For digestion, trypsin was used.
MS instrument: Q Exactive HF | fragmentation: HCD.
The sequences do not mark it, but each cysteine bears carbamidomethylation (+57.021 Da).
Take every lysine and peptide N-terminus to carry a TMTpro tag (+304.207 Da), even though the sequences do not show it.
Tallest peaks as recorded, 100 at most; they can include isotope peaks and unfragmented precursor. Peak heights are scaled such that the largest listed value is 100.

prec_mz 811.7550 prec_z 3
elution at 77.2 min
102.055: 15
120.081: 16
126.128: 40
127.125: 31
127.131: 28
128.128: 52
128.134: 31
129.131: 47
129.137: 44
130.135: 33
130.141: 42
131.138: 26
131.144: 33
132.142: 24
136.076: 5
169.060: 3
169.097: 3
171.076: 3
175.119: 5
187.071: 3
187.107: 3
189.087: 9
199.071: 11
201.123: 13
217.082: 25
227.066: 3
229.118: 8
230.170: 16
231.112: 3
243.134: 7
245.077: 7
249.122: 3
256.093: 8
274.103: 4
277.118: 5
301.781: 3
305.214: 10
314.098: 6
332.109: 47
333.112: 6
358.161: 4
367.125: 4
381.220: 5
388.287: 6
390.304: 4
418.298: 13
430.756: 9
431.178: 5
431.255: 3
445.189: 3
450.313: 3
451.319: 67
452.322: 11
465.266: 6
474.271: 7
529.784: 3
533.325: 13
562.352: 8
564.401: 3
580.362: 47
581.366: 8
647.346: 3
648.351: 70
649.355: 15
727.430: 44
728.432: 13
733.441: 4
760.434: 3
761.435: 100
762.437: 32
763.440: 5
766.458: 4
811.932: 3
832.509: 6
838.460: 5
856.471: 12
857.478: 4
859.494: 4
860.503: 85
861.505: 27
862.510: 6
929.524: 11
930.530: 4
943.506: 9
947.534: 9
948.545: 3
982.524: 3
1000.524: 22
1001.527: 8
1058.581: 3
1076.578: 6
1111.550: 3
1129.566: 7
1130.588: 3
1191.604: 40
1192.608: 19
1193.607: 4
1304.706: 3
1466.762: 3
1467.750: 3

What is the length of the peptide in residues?
16 residues long.

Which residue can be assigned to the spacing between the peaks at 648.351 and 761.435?
The residue mass of leucine or isoleucine (L/I) is 113.084, which matches the gap of 113.084.

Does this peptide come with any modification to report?
Nope.

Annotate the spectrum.
* 102.055 = immonium E
* 120.081 = immonium F
* 126.128 = reporter ion
* 127.125 = reporter ion
* 127.131 = reporter ion
* 128.128 = reporter ion
* 128.134 = reporter ion
* 129.131 = reporter ion
* 129.137 = reporter ion
* 130.135 = reporter ion
* 130.141 = reporter ion
* 131.138 = reporter ion
* 131.144 = reporter ion
* 132.142 = reporter ion
* 169.060 = internal EG-H2O
* 169.097 = internal VS-H2O
* 187.071 = internal EG
* 187.107 = internal VS
* 189.087 = internal SE-CO
* 199.071 = internal SE-H2O
* 201.123 = internal DL-CO
* 217.082 = internal SE
* 227.066 = internal ED-H2O
* 229.118 = internal DL
* 243.134 = internal LE
* 245.077 = internal ED
* 249.122 = internal EF-CO
* 256.093 = internal EGS-H2O
* 274.103 = internal EGS
* 277.118 = internal EF
* 305.214 = whole tag
* 314.098 = internal SED-H2O
* 332.109 = internal SED
* 333.112 = internal SED 13C
* 358.161 = internal EDL
* 390.304 = a1
* 418.298 = b1
* 431.178 = internal VSED
* 445.189 = internal SEDL
* 451.319 = y1
* 452.322 = y1 13C
* 533.325 = b2
* 562.352 = y2-H2O
* 580.362 = y2
* 581.366 = y2 13C
* 648.351 = b3
* 649.355 = b3 13C
* 727.430 = y3
* 728.432 = y3 13C
* 733.441 = a4
* 761.435 = b4
* 762.437 = b4 13C
* 763.440 = b4 13C2
* 832.509 = a5
* 838.460 = y4-H2O
* 856.471 = y4
* 857.478 = y4 13C
* 860.503 = b5
* 861.505 = b5 13C
* 862.510 = b5 13C2
* 929.524 = b6-H2O
* 930.530 = b6-H2O 13C
* 943.506 = y5
* 947.534 = b6
* 948.545 = b6 13C
* 982.524 = y6-H2O
* 1000.524 = y6
* 1001.527 = y6 13C
* 1076.578 = b7
* 1111.550 = y7-H2O
* 1129.566 = y7
* 1191.604 = b8
* 1192.608 = b8 13C
* 1193.607 = b8 13C2

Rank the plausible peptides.
IDDLVSEDLEGSEFEK
Conf.: near certain, 99%
Close rivals: n/a

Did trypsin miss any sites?
None.

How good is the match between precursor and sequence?
theoretical_mz=811.7558; error=-1.0 ppm.

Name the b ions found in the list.
b1, b2, b3, b4, b5, b6, b7 and b8.